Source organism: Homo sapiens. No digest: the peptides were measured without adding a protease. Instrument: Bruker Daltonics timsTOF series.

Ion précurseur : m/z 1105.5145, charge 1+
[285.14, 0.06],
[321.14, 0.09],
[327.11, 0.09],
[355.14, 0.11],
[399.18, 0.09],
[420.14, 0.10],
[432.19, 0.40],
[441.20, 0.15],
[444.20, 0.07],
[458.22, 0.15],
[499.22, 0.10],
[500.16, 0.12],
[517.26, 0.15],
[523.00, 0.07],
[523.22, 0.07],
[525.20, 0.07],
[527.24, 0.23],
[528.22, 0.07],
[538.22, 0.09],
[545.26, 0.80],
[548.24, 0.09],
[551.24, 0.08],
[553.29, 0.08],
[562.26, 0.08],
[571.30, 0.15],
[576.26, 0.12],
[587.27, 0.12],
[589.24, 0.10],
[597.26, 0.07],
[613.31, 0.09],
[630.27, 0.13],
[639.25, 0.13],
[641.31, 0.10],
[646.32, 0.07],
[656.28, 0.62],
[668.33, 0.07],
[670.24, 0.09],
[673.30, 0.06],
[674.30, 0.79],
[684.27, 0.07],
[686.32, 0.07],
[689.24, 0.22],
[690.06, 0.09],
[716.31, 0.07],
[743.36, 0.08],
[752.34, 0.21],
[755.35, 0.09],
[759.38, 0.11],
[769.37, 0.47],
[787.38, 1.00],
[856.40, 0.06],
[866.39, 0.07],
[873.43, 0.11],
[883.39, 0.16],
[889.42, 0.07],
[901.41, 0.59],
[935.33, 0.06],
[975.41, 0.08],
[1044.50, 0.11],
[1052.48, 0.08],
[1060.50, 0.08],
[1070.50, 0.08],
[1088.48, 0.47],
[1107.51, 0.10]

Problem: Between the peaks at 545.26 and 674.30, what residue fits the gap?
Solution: The residue mass of glutamate (E) is 129.04, which matches the gap of 129.04.

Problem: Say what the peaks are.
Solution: 889.42 is y(7), 432.19 is b(4), 545.26 is b(5) +L, 674.30 is b(6) +E, 787.38 is b(7) +L, 901.41 is b(8) +N, 527.24 is b(5)-H2O, 528.22 is b(5)-NH3, 656.28 is b(6)-H2O, 769.37 is b(7)-H2O, 883.39 is b(8)-H2O, 517.26 is a(5), 759.38 is a(7), 873.43 is a(8), 1088.48 is p-NH3, 458.22 is int. ESQL

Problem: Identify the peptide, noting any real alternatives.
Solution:
* SESQLELNW (high)

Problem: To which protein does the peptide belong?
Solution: Cytokine receptor common subunit gamma (IL2RG, P31785), residues 166 to 174.